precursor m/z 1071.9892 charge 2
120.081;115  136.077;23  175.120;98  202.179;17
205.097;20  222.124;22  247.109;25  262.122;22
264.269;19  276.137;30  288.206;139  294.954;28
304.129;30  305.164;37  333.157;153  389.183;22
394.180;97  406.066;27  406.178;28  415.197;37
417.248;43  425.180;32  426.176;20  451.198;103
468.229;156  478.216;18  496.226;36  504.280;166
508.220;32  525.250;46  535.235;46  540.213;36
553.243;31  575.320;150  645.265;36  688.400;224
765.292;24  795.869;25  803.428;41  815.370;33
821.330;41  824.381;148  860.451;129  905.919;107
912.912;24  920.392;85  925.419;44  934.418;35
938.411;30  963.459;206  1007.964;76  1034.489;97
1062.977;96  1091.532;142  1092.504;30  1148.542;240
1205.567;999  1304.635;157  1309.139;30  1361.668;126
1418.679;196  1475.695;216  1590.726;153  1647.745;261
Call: AFGYGN(deam)GGGGVGGAC(cam)GDLASEIR 55%; else AFGYGGN(deam)GGVGGGAC(cam)GDLASEIR 10%; else AFGYGN(deam)GGGVGGGAC(cam)GDLASEIR 5%
The order of two neighbouring residues is in doubt.
Matched peaks for the first candidate: 120.08 -> imm. F, 136.08 -> imm. Y, 175.12 -> y_1, 205.10 -> internal FG, 276.14 -> b_3, 288.21 -> y_2, 417.25 -> y_3, 468.23 -> a_5, 478.22 -> b_5-H2O, 496.23 -> b_5, 504.28 -> y_4, 575.32 -> y_5, 688.40 -> y_6, 765.29 -> b_9-NH3, 803.43 -> y_7, 815.37 -> y_18-H2O 2+, 821.33 -> b_10-H2O, 824.38 -> y_18 2+, 860.45 -> y_8, 920.39 -> b_11-H2O, 925.42 -> y_20-H2O 2+, 934.42 -> y_20 2+, 938.41 -> b_11, 1062.98 -> precursor-H2O 2+, 1091.53 -> y_10, 1148.54 -> y_11, 1205.57 -> y_12, 1304.64 -> y_13, 1361.67 -> y_14, 1418.68 -> y_15, 1475.70 -> y_16, 1647.75 -> y_18

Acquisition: The sample was sourced from Homo sapiens. Ions fragmented via HCD.